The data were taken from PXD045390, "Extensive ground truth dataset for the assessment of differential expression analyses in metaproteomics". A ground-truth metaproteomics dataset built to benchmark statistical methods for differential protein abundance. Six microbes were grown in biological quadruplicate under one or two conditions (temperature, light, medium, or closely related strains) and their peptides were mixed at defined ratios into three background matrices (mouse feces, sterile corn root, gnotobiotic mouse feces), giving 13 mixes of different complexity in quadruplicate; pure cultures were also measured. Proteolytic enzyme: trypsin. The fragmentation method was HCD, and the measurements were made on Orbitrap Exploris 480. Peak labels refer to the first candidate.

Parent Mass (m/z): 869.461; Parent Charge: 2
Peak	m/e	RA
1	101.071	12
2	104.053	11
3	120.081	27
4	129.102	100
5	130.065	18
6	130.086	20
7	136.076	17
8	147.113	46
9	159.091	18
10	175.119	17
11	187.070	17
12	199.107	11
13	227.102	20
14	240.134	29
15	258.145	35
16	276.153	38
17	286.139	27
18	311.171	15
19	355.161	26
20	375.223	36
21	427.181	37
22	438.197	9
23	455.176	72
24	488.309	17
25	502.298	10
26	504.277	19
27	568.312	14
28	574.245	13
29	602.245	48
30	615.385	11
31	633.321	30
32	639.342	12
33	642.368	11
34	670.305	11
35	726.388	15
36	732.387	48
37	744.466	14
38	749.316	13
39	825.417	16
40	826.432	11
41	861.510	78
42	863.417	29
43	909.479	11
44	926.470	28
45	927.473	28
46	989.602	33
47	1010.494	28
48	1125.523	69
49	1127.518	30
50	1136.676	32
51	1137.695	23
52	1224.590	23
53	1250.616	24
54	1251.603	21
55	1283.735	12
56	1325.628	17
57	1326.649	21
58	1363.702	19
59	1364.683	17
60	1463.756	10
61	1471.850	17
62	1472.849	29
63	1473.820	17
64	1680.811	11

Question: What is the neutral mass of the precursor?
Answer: First m/z − 1.00728, then × 2: 1736.907 Da.

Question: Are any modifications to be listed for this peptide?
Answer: Yes. On the peptide: cyclisation to pyroglutamate on the N-terminus.

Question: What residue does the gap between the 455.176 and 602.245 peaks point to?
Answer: Here the gap is 147.069, a match for phenylalanine (F) with its residue mass of 147.068.

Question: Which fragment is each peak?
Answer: 147.113 y1+ +K, 276.153 y2+ +E, 375.223 y3+ +V, 488.309 y4+ +I, 861.510 y7+ +PYI, 989.602 y8+ +K, 1136.676 y9+ +F, 1283.735 y10+ +F, 642.368 y10++, 455.176 b4+, 602.245 b5+ +F, 749.316 b6+ +F, 1250.616 b10+, 1363.702 b11+ +I, 129.102 y1-H2O+, 130.086 y1-NH3+, 258.145 y2-H2O+, 427.181 a4+, 101.071 Q immonium, 120.081 F immonium, 136.076 Y immonium

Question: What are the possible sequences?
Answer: [Gln->pyro-Glu]-QDDLFFKPYIIVEK, probability 0.99
Further peaks fit a co-eluting peptide: AEKPAAAWTPEQTVDFMVESLER/3 at m/z 869.09, with 175.119 y1+, 504.277 y4+, 568.312 b6+, 633.321 y5+, 639.342 b7+, 732.387 y6+, 926.470 b9+, 1010.494 y8+, 1125.523 y9+, 1224.590 y10+